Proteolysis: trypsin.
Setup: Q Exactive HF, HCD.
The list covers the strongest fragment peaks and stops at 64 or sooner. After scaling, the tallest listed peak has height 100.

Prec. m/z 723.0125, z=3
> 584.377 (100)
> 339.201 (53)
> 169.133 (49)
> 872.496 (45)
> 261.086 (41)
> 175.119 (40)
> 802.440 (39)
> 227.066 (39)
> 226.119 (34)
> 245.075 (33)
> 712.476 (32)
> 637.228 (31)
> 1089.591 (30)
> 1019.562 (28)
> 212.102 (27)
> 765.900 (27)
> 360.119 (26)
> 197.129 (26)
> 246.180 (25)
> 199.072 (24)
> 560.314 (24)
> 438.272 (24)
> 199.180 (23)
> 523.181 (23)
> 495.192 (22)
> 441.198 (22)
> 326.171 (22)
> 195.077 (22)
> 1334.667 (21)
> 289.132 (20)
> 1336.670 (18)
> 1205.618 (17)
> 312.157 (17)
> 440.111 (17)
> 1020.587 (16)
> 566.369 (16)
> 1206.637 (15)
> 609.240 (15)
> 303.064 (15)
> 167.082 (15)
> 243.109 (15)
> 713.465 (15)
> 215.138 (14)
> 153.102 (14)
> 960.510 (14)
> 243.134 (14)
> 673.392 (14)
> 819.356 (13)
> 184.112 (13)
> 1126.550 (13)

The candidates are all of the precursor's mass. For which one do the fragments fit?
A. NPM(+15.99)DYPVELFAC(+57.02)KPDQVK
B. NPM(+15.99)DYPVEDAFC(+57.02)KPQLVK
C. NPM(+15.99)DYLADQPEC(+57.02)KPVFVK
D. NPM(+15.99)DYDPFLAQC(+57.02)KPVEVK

B, which is NPM(+15.99)DYPVEDAFC(+57.02)KPQLVK. Matching b and y ions: 6 for A, 10 for B, 5 for C and 4 for D.

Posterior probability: 99%
Fragment ions:
ion	m/z
a_2	184.112
b_2-NH3	195.077
b_2	212.102
y_2	246.180
PVE internal	326.171
PQL internal	339.201
PM(+15.99)D internal	360.119
PQLV internal	438.272
PVED internal	441.198
PM(+15.99)DY internal	523.181
y_5	584.377
b_5	637.228
y_6	712.476
y_13++	765.900
y_7	872.496
y_8	1019.562
y_10	1205.618
y_11	1334.667